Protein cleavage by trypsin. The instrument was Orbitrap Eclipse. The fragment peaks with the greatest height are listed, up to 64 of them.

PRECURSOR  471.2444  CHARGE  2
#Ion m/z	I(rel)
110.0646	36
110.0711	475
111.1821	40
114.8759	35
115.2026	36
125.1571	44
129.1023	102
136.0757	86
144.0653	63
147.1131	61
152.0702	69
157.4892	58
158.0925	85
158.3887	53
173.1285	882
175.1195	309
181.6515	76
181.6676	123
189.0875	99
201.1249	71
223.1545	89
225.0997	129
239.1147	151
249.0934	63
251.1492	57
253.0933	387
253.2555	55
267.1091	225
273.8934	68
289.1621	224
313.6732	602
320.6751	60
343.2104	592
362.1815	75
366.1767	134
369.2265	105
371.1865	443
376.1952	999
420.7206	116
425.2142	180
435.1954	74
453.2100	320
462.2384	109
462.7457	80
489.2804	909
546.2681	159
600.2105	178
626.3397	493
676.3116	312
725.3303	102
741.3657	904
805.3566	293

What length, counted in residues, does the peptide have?
9 residues in total.

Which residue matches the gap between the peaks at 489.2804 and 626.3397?
Spacing 137.0593 -> histidine (H), residue mass 137.0589.

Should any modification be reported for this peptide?
Nope.

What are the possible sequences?
#1 TVDHISGGR [99%]

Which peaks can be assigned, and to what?
110.0711 H immonium, 158.0925 y1-NH3+, 173.1285 a2+, 175.1195 y1+, 201.1249 b2+, 223.1545 int. HI-CO, 225.0997 int. DH-CO, 251.1492 int. HI, 253.0933 int. DH, 289.1621 y3+, 313.6732 y6++, 362.1815 y7-H2O++, 366.1767 int. DHI, 371.1865 y7++, 376.1952 y4+, 420.7206 y8++, 425.2142 a4+, 435.1954 b4-H2O+, 453.2100 b4+, 462.2384 p-H2O++, 489.2804 y5+, 626.3397 y6+, 741.3657 y7+

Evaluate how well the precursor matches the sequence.
Against the calculated m/z of 471.2436, the error is +1.7 ppm.

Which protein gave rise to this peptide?
Possible oxidoreductase (Rv0044c, P71701), residues 100 to 108.

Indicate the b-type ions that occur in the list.
b2 and b4.

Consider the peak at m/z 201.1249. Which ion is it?
The m/z 201.1249 peak is b2+, meaning the first 2 residues (TV), charge 1+.